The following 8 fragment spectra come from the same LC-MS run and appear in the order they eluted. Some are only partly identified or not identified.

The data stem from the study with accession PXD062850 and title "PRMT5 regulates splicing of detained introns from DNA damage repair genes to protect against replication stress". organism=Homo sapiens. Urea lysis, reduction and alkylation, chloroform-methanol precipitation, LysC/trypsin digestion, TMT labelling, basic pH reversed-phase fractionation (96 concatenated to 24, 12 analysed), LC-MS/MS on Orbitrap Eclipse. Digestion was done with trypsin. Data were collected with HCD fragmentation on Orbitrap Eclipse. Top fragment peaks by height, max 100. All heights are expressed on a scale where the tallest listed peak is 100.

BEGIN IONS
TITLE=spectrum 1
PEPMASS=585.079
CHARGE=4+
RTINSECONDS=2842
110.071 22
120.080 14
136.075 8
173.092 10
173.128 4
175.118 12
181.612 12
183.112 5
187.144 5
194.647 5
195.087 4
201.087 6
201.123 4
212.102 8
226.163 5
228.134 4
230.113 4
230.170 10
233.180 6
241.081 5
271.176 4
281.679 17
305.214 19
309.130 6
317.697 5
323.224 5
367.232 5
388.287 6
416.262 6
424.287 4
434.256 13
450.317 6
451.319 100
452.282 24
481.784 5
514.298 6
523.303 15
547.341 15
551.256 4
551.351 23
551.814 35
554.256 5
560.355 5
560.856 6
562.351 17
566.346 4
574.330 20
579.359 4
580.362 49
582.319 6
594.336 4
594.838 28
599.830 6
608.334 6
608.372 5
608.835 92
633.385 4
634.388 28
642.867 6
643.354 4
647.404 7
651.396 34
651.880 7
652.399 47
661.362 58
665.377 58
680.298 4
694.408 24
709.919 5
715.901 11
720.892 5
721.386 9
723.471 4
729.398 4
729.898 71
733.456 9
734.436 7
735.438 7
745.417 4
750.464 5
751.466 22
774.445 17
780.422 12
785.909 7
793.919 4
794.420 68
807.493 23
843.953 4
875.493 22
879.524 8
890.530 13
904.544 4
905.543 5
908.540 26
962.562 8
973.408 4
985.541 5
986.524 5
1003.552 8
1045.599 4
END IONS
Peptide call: [TMTpro]-ELFLTHGNLEEVAEK[TMTpro]
Confidence in the match: high
Calculated monoisotopic mass: 2336.2873 Da
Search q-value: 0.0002
Neutral mass: 2336.287 Da
Annotated peaks: immonium H = 110.071; immonium F = 120.080; AE-CO internal = 173.092; HG internal = 195.087; AE internal = 201.087; y1++ = 226.163; NL internal = 228.134; y2-H2O++ = 281.679; tag ion = 305.214; HGN internal = 309.130; b1 = 434.256; y1 = 451.319; b6-H2O++ = 514.298; b6++ = 523.303; b2 = 547.341; b7++ = 551.814; y2-H2O = 562.351; y2 = 580.362; b8-H2O++ = 599.830; b8++ = 608.835; y3-H2O = 633.385; y3 = 651.396; b9++ = 665.377; b3 = 694.408; b10-H2O++ = 720.892; b10-NH3++ = 721.386; b10++ = 729.898; y4 = 750.464; b11-NH3++ = 785.909; b11++ = 794.420; b4 = 807.493; b12++ = 843.953; b5-H2O = 890.530; b5 = 908.540; b6 = 1045.599

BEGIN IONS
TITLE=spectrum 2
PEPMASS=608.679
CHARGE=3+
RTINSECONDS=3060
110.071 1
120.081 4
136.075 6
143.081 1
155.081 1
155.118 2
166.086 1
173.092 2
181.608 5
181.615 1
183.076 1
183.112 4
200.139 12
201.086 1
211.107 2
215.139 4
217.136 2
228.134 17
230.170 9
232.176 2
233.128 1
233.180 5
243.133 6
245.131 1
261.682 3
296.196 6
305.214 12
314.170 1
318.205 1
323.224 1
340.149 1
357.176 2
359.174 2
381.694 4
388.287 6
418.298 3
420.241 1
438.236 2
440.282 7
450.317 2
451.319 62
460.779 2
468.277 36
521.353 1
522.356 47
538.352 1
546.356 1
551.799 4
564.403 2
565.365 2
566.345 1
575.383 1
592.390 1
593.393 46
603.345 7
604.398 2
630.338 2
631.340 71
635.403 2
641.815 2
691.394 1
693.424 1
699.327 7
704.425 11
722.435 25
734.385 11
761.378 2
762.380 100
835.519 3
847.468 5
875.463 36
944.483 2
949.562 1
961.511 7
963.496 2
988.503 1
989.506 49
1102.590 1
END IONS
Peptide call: [TMTpro]-YYMLNIEAAK[TMTpro]
Confidence in the match: high
Calculated monoisotopic mass: 1823.0148 Da
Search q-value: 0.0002
Neutral mass: 1823.015 Da
Annotated peaks: immonium Y = 136.075; AA internal = 143.081; EA-CO internal = 173.092; EA-H2O internal = 183.076; LN-CO internal = 200.139; EA internal = 201.086; IE-CO internal = 215.139; ML-CO internal = 217.136; LN internal = 228.134; IE internal = 243.133; ML internal = 245.131; y2++ = 261.682; tag ion = 305.214; IEA internal = 314.170; NIE internal = 357.176; MLN internal = 359.174; a1 = 440.282; y1 = 451.319; b1 = 468.277; y2 = 522.356; y3-H2O = 575.383; y3 = 593.393; a2 = 603.345; b2 = 631.340; y4-H2O = 704.425; y4 = 722.435; a3 = 734.385; b3 = 762.380; y5 = 835.519; a4 = 847.468; b4 = 875.463; y6 = 949.562; a5 = 961.511; b5 = 989.506; b6 = 1102.590

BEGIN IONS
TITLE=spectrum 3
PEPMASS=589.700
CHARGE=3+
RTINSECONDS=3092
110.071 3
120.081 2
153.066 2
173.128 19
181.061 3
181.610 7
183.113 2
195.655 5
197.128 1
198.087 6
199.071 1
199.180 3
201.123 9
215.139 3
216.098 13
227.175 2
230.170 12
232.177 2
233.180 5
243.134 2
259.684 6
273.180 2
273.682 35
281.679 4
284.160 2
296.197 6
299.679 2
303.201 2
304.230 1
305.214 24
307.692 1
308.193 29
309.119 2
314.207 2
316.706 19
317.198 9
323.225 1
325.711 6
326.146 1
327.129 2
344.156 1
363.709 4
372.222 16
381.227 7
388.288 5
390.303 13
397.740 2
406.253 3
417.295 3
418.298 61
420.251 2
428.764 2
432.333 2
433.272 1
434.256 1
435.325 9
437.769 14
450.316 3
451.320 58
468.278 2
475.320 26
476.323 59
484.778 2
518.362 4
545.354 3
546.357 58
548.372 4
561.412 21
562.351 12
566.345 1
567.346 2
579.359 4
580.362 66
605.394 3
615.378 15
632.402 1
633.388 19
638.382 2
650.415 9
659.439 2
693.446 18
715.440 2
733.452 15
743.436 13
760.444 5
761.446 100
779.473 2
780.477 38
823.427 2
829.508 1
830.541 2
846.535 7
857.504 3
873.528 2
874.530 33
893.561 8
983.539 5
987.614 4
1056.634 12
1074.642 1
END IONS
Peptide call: [TMTpro]-LQSQLLSLEK[TMTpro]
Confidence in the match: low
Runners-up: [TMTpro]-LQSQLLSIEK[TMTpro] (low)
Mass alone cannot separate the I and L versions.
Neutral mass: 1766.078 Da
Annotated peaks (best match): LS-CO internal = 173.128; LS-H2O internal = 183.113; QS-H2O internal = 198.087; LL-CO internal = 199.180; LS internal = 201.123; LE-CO internal = 215.139; QS internal = 216.098; LL internal = 227.175; LE internal = 243.134; y2-H2O++ = 281.679; LLS-H2O internal = 296.197; tag ion = 305.214; LLS internal = 314.207; QSQ-H2O internal = 326.146; QSQ internal = 344.156; a1 = 390.303; b1 = 418.298; y1 = 451.320; a2 = 518.362; b2 = 546.357; y2-H2O = 562.351; y2 = 580.362; a3 = 605.394; b3-H2O = 615.378; b3 = 633.388; y3 = 693.446; a4 = 733.452; b4-H2O = 743.436; b4 = 761.446; y4 = 780.477; a5 = 846.535; b5-NH3 = 857.504; b5 = 874.530; y5 = 893.561; b6 = 987.614; b7-H2O = 1056.634; b7 = 1074.642

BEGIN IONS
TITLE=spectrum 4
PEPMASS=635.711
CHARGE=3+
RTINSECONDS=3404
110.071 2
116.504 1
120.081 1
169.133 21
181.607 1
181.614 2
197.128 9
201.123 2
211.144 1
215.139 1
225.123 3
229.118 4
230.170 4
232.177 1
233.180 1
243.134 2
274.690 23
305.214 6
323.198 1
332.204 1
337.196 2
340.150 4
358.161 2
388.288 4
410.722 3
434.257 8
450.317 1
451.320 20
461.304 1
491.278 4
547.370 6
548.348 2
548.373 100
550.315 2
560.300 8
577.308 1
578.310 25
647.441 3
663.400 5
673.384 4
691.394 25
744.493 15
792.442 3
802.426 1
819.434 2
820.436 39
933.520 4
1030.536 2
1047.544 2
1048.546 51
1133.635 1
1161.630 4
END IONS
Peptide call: [TMTpro]-EGSIEIDIPVPK[TMTpro]
Confidence in the match: high
Calculated monoisotopic mass: 1904.1116 Da
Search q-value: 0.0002
Neutral mass: 1904.111 Da
Annotated peaks: PV-CO internal = 169.133; PV internal = 197.128; SI internal = 201.123; IP internal = 211.144; IE-CO internal = 215.139; IE-H2O internal = 225.123; ID internal = 229.118; IE internal = 243.134; y2++ = 274.690; tag ion = 305.214; EID-H2O internal = 340.150; EID internal = 358.161; b1 = 434.257; y1 = 451.320; b2 = 491.278; y2 = 548.373; a3 = 550.315; b3-H2O = 560.300; b3 = 578.310; y3 = 647.441; a4 = 663.400; b4-H2O = 673.384; b4 = 691.394; y4 = 744.493; a5 = 792.442; b5-H2O = 802.426; b5 = 820.436; b6 = 933.520; b7-H2O = 1030.536; b7 = 1048.546; a8 = 1133.635; b8 = 1161.630

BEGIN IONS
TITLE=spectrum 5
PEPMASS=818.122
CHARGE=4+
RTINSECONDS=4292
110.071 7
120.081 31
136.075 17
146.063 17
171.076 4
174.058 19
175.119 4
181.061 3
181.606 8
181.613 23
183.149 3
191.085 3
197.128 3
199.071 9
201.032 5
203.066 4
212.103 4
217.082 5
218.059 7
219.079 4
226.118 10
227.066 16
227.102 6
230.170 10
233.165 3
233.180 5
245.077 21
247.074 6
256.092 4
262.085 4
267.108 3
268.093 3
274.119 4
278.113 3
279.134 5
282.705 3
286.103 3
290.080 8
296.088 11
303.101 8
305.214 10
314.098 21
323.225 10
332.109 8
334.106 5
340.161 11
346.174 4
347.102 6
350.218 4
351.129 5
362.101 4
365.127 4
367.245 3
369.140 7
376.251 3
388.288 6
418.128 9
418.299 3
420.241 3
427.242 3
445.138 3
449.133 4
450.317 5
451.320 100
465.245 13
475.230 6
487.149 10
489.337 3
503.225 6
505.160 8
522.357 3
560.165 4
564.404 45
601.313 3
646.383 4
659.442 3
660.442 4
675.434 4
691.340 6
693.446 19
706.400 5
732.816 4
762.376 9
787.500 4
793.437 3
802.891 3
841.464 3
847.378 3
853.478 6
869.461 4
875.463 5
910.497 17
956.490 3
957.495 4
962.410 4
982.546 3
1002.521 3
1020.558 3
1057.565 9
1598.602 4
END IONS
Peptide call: [Acetyl]-MEDSMDM[Oxidation]DMSPLRPQNYLFGC[Carbamidomethyl]ELK[TMTpro]
Confidence in the match: very low
Runners-up: [Acetyl]-MEDSMDMDM[Oxidation]SPLRPQNYLFGC[Carbamidomethyl]ELK[TMTpro] (very low); [Acetyl]-MEDSM[Oxidation]DMDMSPLRPQNYLFGC[Carbamidomethyl]ELK[TMTpro] (very low)
The peaks do not settle the modification site.
Neutral mass: 3268.459 Da
Annotated peaks (best match): immonium F = 120.081; immonium Y = 136.075; a1 = 146.063; b1 = 174.058; SM-CO internal = 191.085; DS internal = 203.066; ED-CO internal = 217.082; GC[Carbamidomethyl] internal = 218.059; SM internal = 219.079; PQ internal = 226.118; ED-H2O internal = 227.066; ED internal = 245.077; MD internal = 247.074; C[Carbamidomethyl]E-CO internal = 262.085; NY internal = 278.113; y2++ = 282.705; C[Carbamidomethyl]E internal = 290.080; b2 = 303.101; tag ion = 305.214; EDS-H2O internal = 314.098; EDS internal = 332.109; DSM internal = 334.106; PQN internal = 340.161; GC[Carbamidomethyl]E internal = 347.102; FGC[Carbamidomethyl] internal = 365.127; PLR internal = 367.245; b3 = 418.128; y4++ = 427.242; DSMD internal = 449.133; y1 = 451.320; b4-H2O = 487.149; PQNY internal = 503.225; b4 = 505.160; y2 = 564.404; y3-H2O = 675.434; y3 = 693.446; PLRPQN internal = 706.400; y4 = 853.478; y5 = 910.497; y6 = 1057.565

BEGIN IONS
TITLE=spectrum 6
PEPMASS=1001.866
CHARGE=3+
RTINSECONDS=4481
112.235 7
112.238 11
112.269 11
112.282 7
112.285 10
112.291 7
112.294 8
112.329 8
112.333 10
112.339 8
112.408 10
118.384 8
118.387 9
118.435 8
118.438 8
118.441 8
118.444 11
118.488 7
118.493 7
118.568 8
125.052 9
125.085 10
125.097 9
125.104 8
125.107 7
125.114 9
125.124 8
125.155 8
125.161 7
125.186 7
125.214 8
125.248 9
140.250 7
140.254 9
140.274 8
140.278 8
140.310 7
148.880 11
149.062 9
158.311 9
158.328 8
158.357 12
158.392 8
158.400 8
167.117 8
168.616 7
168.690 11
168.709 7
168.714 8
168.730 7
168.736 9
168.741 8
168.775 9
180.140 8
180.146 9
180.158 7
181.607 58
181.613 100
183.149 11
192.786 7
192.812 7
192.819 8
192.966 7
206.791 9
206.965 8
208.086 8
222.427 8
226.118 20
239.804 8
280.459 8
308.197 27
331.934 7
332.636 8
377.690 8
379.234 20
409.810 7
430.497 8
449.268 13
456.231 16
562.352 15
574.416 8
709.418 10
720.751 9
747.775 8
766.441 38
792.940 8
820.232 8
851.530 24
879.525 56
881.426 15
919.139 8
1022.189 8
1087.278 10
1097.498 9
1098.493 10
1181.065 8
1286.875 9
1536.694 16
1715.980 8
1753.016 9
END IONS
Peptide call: [TMTpro]-SGLFGLPPLAPLPQVDESPVNDSHGR
Confidence in the match: fairly high
Calculated monoisotopic mass: 3002.5786 Da
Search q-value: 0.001
Neutral mass: 3002.576 Da
Annotated peaks: b2 = 449.268; y4 = 456.231; b3 = 562.352; b4 = 709.418; b5 = 766.441; a6 = 851.530; b6 = 879.525; y8 = 881.426; y10 = 1097.498; y10 iso1 = 1098.493; y14 = 1536.694

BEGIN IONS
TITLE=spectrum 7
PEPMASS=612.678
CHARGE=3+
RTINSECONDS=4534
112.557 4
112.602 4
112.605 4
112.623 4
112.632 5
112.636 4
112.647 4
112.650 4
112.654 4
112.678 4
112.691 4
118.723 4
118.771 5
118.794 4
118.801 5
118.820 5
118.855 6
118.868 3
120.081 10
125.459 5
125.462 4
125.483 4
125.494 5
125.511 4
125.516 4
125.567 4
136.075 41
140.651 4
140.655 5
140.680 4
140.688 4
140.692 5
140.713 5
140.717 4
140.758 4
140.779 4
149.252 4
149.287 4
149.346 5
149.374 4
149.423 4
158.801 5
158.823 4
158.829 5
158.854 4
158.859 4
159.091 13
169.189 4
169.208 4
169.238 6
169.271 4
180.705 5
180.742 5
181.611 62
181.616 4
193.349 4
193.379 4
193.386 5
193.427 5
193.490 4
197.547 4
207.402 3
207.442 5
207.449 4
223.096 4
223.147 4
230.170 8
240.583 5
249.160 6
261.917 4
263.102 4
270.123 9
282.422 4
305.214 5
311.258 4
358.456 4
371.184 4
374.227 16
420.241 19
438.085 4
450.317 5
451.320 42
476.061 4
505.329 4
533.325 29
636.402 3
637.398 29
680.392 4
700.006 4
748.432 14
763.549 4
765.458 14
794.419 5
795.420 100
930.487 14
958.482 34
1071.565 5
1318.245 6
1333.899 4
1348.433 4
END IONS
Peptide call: [TMTpro]-DIFDYIQWK[TMTpro]
Confidence in the match: high
Calculated monoisotopic mass: 1835.0115 Da
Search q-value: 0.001
Neutral mass: 1835.012 Da
Annotated peaks: immonium F = 120.081; immonium Y = 136.075; immonium W = 159.091; FD internal = 263.102; tag ion = 305.214; b1 = 420.241; y1 = 451.320; a2 = 505.329; b2 = 533.325; y2 = 637.398; b3 = 680.392; y3-NH3 = 748.432; y3 = 765.458; b4 = 795.420; a5 = 930.487; b5 = 958.482; b6 = 1071.565

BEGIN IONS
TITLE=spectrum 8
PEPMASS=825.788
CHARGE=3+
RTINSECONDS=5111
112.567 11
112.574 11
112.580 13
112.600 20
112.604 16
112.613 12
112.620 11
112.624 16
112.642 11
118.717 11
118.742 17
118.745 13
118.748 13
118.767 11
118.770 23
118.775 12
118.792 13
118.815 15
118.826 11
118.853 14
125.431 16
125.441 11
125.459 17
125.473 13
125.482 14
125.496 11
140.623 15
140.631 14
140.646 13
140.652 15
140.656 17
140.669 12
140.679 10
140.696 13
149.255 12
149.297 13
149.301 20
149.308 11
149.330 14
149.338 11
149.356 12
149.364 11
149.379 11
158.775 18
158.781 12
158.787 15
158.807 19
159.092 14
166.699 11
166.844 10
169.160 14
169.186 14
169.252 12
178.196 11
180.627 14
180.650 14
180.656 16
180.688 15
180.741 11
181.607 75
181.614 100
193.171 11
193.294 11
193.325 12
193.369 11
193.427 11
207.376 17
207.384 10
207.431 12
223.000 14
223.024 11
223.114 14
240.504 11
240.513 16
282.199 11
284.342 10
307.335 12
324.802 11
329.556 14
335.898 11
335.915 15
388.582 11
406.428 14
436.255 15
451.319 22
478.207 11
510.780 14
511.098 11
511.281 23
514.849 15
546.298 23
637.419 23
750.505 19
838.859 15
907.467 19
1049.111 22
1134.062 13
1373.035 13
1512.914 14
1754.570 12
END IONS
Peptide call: [TMTpro]-MPTSWLAEMTSSVISVK[TMTpro]
Confidence in the match: fairly high
Calculated monoisotopic mass: 2474.3410 Da
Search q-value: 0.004
Neutral mass: 2474.342 Da
Annotated peaks: immonium W = 159.092; b1 = 436.255; y1 = 451.319; y3 = 637.419; y4 = 750.505; b5 = 907.467